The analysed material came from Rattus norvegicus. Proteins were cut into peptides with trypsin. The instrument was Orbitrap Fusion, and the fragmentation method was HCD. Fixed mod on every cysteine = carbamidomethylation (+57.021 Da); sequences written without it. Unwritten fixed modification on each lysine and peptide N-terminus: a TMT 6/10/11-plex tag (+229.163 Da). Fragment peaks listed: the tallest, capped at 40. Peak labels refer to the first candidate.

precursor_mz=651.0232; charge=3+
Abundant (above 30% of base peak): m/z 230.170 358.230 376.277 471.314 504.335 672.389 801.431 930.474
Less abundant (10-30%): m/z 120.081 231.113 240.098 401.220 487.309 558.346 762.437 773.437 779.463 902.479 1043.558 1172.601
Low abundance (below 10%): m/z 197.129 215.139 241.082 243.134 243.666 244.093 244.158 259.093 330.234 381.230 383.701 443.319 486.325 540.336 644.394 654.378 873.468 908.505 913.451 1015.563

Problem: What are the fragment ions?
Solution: 376.277 is y1 | 504.335 is y2 | 779.463 is y4 | 908.505 is y5 | 358.230 is b1 | 471.314 is b2 | 558.346 is b3 | 672.389 is b4 | 801.431 is b5 | 930.474 is b6 | 1043.558 is b7 | 1172.601 is b8 | 486.325 is y2-H2O | 487.309 is y2-NH3 | 244.158 is y2-NH3^2 | 762.437 is y4-NH3 | 540.336 is b3-H2O | 654.378 is b4-H2O | 913.451 is b6-NH3 | 330.234 is a1 | 443.319 is a2 | 644.394 is a4 | 773.437 is a5 | 902.479 is a6 | 1015.563 is a7 | 215.139 is internal-EL-CO | 241.082 is internal-EE-H2O | 243.134 is internal-EL | 244.093 is internal-NE | 259.093 is internal-EE | 120.081 is imm F | 230.170 is cleaved tag

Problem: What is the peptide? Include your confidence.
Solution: QLSNEELEQFQK (near certain, 99%)

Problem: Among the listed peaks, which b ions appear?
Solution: b1, b2, b3, b4, b5, b6, b7 and b8.